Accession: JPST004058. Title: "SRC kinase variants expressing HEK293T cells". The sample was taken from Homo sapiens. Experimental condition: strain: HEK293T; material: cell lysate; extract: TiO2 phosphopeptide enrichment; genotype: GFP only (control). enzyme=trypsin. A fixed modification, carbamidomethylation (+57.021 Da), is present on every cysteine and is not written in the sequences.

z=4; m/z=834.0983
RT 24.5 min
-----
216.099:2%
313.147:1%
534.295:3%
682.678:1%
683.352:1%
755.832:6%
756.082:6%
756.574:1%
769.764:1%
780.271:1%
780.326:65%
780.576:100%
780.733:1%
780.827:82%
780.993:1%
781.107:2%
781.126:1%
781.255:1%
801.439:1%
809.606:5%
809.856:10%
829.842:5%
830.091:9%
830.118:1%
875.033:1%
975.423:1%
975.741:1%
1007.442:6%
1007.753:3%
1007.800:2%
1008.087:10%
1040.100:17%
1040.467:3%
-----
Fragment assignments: 875.033: y22+++; 1007.753: y26+++; 1040.100: y27+++ +P; 216.099: b2 +SQ; 313.147: b3 +P; 780.326: b8-H3PO4; 809.606: prec-H3PO4++++; 829.842: prec-NH3++++; 809.856: prec-H3PO4++++ isotope; 830.091: prec-NH3++++ isotope; 1008.087: y26+++ isotope
Match: SQPPGEDS[Phospho]DTDVDDDS[Phospho]RPPGRPAEVHLER (very low); alternatively S[Phospho]QPPGEDSDTDVDDDS[Phospho]RPPGRPAEVHLER (very low); alternatively SQPPGEDSDT[Phospho]DVDDDS[Phospho]RPPGRPAEVHLER (very low)
Too few site-determining ions to place the modification firmly.